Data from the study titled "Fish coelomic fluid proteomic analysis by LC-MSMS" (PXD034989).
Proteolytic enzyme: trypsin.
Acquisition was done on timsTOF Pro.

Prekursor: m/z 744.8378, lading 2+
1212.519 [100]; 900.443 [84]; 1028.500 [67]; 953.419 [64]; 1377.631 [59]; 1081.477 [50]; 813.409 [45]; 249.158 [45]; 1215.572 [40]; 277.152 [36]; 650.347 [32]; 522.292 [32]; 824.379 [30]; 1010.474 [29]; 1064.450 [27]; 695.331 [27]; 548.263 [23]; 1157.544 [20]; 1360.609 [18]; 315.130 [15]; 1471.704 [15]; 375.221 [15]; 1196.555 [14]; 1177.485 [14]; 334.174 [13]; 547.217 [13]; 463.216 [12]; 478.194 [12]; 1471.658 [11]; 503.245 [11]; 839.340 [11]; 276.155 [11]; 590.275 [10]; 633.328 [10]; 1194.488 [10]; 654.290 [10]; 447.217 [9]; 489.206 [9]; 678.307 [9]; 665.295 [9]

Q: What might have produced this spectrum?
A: YLMQEEFTQDGK [confident]

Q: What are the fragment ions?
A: 1212.519 [y10], 953.419 [y8], 1081.477 [y9], 249.158 [a2], 277.152 [b2], 824.379 [y7], 1064.450 [y9-NH3], 695.331 [y6], 548.263 [y5], 1194.488 [y10-H2O], 654.290 [y11-H2O 2+], 447.217 [y4], 678.307 [y6-NH3], 665.295 [b5]

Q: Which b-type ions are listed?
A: b2 and b5.

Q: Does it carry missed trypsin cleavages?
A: The peptide contains none.